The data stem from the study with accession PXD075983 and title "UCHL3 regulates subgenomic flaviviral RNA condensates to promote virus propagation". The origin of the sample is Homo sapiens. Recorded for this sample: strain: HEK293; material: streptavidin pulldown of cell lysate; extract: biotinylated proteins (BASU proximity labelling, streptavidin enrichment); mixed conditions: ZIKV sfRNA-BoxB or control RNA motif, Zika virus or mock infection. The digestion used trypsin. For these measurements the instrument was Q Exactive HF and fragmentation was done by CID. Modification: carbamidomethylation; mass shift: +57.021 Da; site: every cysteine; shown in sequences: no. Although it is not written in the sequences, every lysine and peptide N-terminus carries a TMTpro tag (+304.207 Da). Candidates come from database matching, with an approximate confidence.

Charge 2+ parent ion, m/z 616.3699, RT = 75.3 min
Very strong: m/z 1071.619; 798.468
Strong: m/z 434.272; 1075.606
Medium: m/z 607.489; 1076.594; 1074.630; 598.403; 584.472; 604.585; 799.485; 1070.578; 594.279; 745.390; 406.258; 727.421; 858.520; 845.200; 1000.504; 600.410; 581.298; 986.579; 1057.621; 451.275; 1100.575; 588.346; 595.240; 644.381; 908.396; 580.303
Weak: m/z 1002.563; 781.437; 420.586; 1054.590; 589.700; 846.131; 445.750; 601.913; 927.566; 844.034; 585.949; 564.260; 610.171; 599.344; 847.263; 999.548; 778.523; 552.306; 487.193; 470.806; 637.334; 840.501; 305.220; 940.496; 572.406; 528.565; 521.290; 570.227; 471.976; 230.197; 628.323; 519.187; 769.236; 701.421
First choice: EPLTLQAR
Match confidence: very strong, 99%
Modifications: only the fixed ones
Formula: C48[13C]7H95N13[15N]2O16
Mass error: -0.3 ppm
Matched intensity: 32%
Cleavages seen: 6 of 7
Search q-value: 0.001
Measured neutral mass: 1230.725 Da
Order not fixed by the main ion series: T4-L5
Assignments: 588.35 y5, 701.42 y6, 798.47 y7, 434.27 b1, 644.38 b3, 858.52 b5, 986.58 b6, 1057.62 b7, 781.44 y7-NH3, 727.42 b4-H2O, 840.50 b5-H2O, 406.26 a1, 799.49 y7 isotope